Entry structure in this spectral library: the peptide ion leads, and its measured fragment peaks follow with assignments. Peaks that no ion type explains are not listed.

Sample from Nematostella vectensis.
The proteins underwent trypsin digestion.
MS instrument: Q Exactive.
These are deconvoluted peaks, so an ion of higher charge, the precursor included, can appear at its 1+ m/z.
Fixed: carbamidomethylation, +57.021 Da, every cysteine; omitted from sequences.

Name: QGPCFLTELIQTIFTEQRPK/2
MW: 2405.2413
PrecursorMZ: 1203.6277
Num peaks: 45
244.1656 21 y2
283.1397 72 b3
315.1116 18 internal GPC
400.2688 38 y3
426.1438 113 b4-NH3
528.3253 122 y4
573.2120 179 b5-NH3
590.2391 28 b5
657.3715 58 y5
675.3242 21 a6
686.2953 158 b6-NH3
703.3212 47 b6
758.4155 129 y6
787.3452 70 b7-NH3
804.3657 23 b7
905.4818 265 y7
915.4026 29 b8-H2O
916.3907 39 b8-NH3
933.4195 34 b8
1018.5674 122 y8
1028.4879 18 b9-H2O
1029.4702 83 b9-NH3
1046.4960 64 b9
1119.6117 204 y9
1142.5576 50 b10-NH3
1159.5804 46 b10
1194.6298 315 parent-H2O^2
1230.6539 66 y10-NH3
1247.6719 386 y10
1287.6417 22 b11
1342.7516 20 y11-H2O
1360.7567 301 y11
1370.6852 30 b12-H2O
1473.8387 235 y12
1602.8802 158 y13
1686.9047 21 y14-NH3
1703.9271 360 y14
1817.0093 188 y15
1964.0880 68 y16
2145.0774 36 b18-H2O
2203.1501 44 y18-H2O
2221.1672 179 y18
2260.1389 58 b19
2278.1848 65 y19
2406.2446 999 parent
P(correct): 99%

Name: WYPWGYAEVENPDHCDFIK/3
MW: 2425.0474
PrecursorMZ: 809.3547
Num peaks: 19
322.1549 479 a2
341.1597 64 internal PWG
350.1488 86 b2
407.2648 41 y3
504.2225 69 internal YPWG
573.2567 31 y9^2
575.2585 65 internal PWGYA
682.3242 74 y5
687.3040 34 y11^2
704.3037 67 internal PWGYAE
819.3826 147 y6
897.3944 344 y15^2
990.4271 556 y16^2
1031.4624 392 y8
1145.5032 97 y9
1274.5424 88 y10
1373.6212 55 y11
1573.6813 27 y13
2076.9104 999 y17
P(correct): 99%

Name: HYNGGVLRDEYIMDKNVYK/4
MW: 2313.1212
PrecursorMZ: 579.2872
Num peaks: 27
244.1304 48 internal DK
273.1343 137 a2
301.1288 197 b2
310.1761 80 y2
326.1972 28 y5^2
449.2259 70 y7^2
506.7537 56 b9^2
523.2881 111 y4
529.2188 19 b5
644.3031 19 b11-NH3^2
651.3876 71 y5
668.9987 44 b17^3
726.3692 43 y18^3
766.4103 230 y6
774.8749 43 b13^2
832.3798 96 b14^2
896.4400 20 b15^2
897.4462 228 y7
1141.5311 471 b10
1276.6019 264 a11
1304.6003 999 b11
1417.6862 361 b12
1887.8867 112 b16-H2O
1899.9705 88 y16
1905.9037 84 b16
2014.0024 37 y17
2314.1199 951 parent
P(correct): 99%